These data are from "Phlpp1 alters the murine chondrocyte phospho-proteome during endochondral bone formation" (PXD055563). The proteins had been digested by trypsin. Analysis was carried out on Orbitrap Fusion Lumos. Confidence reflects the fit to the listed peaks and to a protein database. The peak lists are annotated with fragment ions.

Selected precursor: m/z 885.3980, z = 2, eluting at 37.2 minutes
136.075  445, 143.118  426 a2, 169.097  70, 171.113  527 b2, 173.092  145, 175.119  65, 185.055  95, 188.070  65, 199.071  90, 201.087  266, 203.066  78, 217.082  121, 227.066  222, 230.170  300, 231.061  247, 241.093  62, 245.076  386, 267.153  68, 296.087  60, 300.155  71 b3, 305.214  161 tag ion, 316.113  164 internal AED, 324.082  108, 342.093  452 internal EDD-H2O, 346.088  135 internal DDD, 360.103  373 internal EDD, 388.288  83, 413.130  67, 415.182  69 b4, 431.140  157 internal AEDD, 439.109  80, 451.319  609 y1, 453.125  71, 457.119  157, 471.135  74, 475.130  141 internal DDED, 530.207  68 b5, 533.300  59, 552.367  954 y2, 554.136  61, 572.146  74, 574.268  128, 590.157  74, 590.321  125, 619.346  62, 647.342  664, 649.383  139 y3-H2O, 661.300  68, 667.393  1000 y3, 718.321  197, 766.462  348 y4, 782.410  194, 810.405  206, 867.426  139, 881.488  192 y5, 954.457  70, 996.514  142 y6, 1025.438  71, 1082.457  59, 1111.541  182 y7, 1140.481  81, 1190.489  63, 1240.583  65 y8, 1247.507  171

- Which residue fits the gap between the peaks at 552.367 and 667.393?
  Difference 115.026, in line with aspartate (D) (residue mass 115.027).

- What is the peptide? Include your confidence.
  VAEDDEDDDVDTK(+304.21) (prob. 99%)

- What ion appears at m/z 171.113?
  m/z 171.113 represents b2, namely the first 2 residues (VA), charge 1+.

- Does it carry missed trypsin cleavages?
  The peptide contains none.